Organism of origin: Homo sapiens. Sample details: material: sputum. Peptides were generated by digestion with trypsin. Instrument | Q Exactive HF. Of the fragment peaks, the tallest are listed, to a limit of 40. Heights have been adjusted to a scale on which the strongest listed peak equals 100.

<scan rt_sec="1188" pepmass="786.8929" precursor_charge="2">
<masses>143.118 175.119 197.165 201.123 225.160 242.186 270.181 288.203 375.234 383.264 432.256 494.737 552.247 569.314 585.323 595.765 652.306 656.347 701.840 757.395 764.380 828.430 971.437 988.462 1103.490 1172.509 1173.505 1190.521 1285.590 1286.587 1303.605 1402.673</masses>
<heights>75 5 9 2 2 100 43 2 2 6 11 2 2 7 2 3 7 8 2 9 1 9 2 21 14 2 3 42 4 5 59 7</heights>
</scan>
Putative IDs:
* (cam)-LVLSDC(cam)ATSHGSLR (80%)
Measured neutral mass: 1571.771 Da
Fragment ions: 175.119: y(1) | 288.203: y(2) | 375.234: y(3) | 432.256: y(4) | 569.314: y(5) | 656.347: y(6) | 757.395: y(7) | 828.430: y(8) | 988.462: y(9) | 494.737: y(9)^2 | 1103.490: y(10) | 552.247: y(10)^2 | 1190.521: y(11) | 595.765: y(11)^2 | 1303.605: y(12) | 652.306: y(12)^2 | 1402.673: y(13) | 701.840: y(13)^2 | 270.181: b(2) | 383.264: b(3) | 585.323: b(5) | 1285.590: b(12) | 971.437: y(9)-NH3 | 1172.509: y(11)-H2O | 1173.505: y(11)-NH3 | 1286.587: y(12)-NH3 | 143.118: a(1) | 242.186: a(2) | 201.123: LS internal